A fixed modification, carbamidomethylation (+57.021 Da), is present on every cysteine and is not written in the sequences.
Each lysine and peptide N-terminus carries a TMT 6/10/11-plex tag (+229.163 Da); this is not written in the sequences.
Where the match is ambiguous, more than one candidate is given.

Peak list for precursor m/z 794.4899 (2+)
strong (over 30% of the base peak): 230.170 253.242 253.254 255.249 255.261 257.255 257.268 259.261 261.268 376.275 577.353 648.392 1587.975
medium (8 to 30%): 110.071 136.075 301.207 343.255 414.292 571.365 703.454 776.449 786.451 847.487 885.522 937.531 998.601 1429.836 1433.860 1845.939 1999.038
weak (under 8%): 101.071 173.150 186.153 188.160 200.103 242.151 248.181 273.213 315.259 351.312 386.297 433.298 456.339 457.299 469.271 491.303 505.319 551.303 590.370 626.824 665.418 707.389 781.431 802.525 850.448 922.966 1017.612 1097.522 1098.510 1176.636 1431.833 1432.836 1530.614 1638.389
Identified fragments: 376.275 is y1 +K, 491.303 is y2 +D, 590.370 is y3 +V, 703.454 is y4 +L, 802.525 is y5 +V, 1017.612 is y7 +TN, 343.255 is b1 +L, 456.339 is b2 +L, 571.365 is b3 +D, 786.451 is b5 +TN, 885.522 is b6 +V, 998.601 is b7 +L, 315.259 is a1, 1587.975 is parent, 230.170 is whole tag
Candidate: LLDTNVLVDK (90%)
Mods: only the fixed ones | Molecular formula: C66[13C]8H128N14[15N]2O21 | Calculated mass: 1586.9649 Da | Error: +0.2 ppm | Backbone bonds with an ion: 8 of 9 | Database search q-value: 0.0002 | Organism: Mytilus galloprovincialis

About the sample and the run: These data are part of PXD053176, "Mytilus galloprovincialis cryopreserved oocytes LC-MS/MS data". This one is from Mytilus galloprovincialis. Experimental condition: material: oocytes; multiplexed conditions: seawater control, DMSO 1.5 M, ethylene glycol 1.5 M, each cryoprotectant with flash freezing or monitored slow freezing; fraction: 5. The protease here was trypsin. Run on LTQ Orbitrap Elite.